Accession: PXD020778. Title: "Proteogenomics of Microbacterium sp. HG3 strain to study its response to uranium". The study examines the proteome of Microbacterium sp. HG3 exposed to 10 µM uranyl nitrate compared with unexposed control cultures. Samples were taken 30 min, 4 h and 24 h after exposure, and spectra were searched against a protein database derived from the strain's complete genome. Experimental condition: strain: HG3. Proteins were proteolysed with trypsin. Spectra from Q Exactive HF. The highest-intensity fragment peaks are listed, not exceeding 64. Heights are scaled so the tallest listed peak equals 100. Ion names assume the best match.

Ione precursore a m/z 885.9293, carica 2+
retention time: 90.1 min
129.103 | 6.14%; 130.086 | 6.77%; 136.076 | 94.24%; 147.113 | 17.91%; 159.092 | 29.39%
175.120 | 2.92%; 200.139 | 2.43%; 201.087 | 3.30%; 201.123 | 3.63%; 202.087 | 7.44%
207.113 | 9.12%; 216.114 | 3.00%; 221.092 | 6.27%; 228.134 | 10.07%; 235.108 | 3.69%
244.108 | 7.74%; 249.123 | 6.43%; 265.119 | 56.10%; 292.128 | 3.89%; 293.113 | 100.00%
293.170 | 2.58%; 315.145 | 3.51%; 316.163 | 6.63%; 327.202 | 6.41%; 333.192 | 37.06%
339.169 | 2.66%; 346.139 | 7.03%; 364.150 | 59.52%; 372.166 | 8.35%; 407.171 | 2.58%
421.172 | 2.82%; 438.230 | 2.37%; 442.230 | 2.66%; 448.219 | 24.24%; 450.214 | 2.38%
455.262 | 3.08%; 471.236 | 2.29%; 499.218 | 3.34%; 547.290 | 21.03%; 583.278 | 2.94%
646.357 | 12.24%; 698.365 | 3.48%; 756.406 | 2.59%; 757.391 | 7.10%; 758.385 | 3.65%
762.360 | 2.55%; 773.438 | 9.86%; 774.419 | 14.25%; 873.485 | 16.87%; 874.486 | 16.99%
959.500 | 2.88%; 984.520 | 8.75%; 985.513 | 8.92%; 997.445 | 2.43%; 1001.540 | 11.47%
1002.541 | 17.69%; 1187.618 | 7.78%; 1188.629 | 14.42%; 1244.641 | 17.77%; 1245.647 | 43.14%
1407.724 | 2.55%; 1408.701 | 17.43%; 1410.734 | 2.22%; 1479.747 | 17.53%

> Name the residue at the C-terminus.
That is lysine (K).

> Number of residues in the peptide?
Its length is 14 residues.

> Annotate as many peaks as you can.
147.113 = y1; 333.192 = y2; 448.219 = y3; 547.290 = y4; 646.357 = y5; 774.419 = y6; 873.485 = y7; 1001.540 = y8; 1187.618 = y9; 1244.641 = y10; 293.113 = b2; 364.150 = b3; 997.445 = b8; 129.103 = y1-H2O; 130.086 = y1-NH3; 316.163 = y2-NH3; 756.406 = y6-H2O; 757.391 = y6-NH3; 984.520 = y8-NH3; 346.139 = b3-H2O; 265.119 = a2; 200.139 = internal QV-CO; 201.087 = internal EA; 207.113 = internal AY-CO; 216.114 = internal GW-CO; 221.092 = internal YG; 228.134 = internal QV; 235.108 = internal AY; 244.108 = internal GW; 292.128 = internal AYG; 315.145 = internal WQ; 327.202 = internal VQV; 372.166 = internal GWQ; 407.171 = internal YGW; 421.172 = internal EAYG; 442.230 = internal QVVD; 455.262 = internal QVQV; 471.236 = internal GWQV; 136.076 = Imm-Y; 159.092 = Imm-W; 874.486 = y7 13C

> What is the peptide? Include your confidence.
YEAYGWQVQVVDWK
ID confidence: confident, 99%
Lower-ranked matches: n/a

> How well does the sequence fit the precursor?
Theoretical m/z = 885.9279, thus error = +1.5 ppm.